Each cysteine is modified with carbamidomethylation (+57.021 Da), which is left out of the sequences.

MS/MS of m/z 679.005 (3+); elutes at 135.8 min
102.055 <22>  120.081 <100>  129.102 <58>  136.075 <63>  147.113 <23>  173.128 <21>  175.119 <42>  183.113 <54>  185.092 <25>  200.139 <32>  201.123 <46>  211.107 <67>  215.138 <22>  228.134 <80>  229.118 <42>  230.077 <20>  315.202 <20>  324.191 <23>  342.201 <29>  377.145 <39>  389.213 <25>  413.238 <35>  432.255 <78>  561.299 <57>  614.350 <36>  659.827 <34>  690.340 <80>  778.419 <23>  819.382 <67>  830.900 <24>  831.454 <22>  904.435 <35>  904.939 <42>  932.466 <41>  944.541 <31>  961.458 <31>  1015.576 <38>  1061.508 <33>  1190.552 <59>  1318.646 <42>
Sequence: unidentified
Neutral mass: 2033.993 Da

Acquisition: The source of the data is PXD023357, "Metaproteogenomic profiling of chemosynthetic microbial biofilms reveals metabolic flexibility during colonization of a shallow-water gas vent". Conditions of this sample: organism: microbial mat metagenome (Epsilon- and Gammaproteobacteria); material: filamentous microbial biofilm; setting: shallow-water marine gas vent, about 3 m depth; extract: total protein, Laemmli buffer and urea, in-gel trypsin digest; method: label-free nanoLC-MS/MS, C18, Q Exactive HF, data-dependent acquisition. The protease used was trypsin.